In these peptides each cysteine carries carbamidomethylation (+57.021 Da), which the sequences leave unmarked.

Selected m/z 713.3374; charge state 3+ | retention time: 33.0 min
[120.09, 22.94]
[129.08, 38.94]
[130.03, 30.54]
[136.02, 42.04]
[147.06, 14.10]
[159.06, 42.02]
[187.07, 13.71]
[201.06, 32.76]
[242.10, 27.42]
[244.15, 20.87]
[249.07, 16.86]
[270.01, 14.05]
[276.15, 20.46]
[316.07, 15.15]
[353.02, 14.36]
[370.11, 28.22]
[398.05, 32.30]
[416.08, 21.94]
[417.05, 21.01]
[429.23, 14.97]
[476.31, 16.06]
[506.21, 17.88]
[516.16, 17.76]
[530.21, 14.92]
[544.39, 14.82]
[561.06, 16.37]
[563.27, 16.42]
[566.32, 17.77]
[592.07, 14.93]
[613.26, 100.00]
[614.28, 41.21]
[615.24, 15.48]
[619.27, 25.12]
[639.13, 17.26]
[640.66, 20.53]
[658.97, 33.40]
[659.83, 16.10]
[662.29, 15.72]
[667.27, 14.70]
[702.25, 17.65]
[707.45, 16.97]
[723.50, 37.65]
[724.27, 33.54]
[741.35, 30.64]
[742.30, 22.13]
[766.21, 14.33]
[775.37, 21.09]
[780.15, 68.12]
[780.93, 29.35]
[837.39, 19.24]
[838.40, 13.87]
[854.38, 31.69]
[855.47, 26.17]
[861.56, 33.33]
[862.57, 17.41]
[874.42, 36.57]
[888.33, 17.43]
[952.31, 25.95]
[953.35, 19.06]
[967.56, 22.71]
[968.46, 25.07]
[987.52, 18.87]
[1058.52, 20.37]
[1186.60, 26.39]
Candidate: KFDYLLGMSMWM(ox)LTEEK, 98%
Mods: oxidation on M12
Elemental formula: C97H148N20O28S3
Monoisotopic mass: 2136.9934 Da
Intensity explained: 32%
Ions assigned: y1 +K (147.06), y4 +TEE (506.21), y5 +L (619.27), y6 +M(ox) (766.21), y7 +W (952.31), y14 2+ (874.42), b5 (667.27), b6 +L (780.15), b7 +G (837.39), b8 +M (968.46), b10 +SM (1186.60), y1-H2O (129.08), b16-H2O 2+ (987.52), y2 or b2 (276.15), p-H2O 3+ (707.45), Imm-F (120.09), Imm-Y (136.02), Imm-W (159.06), y7 13C (953.35)

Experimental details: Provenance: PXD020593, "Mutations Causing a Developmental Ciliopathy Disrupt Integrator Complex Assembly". Organisms in this study: Drosophila melanogaster and Homo sapiens. Sample conditions: strain: S2. The digestion used trypsin. Mass spectrometer used: Orbitrap Fusion. The fragment scans are low resolution (about ±0.5 m/z).